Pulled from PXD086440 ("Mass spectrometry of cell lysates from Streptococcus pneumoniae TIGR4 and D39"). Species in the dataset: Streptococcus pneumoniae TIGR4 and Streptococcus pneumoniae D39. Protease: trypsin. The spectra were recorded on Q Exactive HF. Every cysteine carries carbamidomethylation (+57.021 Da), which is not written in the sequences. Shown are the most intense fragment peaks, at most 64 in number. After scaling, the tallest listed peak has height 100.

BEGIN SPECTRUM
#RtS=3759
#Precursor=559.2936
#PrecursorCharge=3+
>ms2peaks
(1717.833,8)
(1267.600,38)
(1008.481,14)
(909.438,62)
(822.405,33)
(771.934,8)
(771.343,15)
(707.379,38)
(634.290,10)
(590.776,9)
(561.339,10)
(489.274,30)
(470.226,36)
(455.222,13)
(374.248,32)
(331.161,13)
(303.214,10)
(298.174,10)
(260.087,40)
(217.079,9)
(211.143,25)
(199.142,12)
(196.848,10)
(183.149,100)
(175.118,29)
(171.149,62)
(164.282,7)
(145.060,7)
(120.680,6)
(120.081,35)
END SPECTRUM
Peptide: VVPISGDVSDFADAKR, confident
Mods: none
Chemical formula: C73H118N20O25
Precursor mass error: +0.8 ppm
Cleavages seen: 10 of 15
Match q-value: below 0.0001
Taxon: Streptococcus pneumoniae
Peak assignments:
m/z 120.08: imm(F)
m/z 145.06: int(SG)
m/z 171.15: a2+
m/z 175.12: y1+
m/z 183.15: int(PI-CO)
m/z 199.14: b2+
m/z 211.14: int(PI)
m/z 260.09: int(SGD)
m/z 298.17: int(PIS)
m/z 303.21: y2+
m/z 374.25: y3+
m/z 455.22: y8++
m/z 489.27: y4+
m/z 590.78: y11++
m/z 634.29: y12++
m/z 707.38: y6+
m/z 822.41: y7+
m/z 909.44: y8+
m/z 1267.60: y12+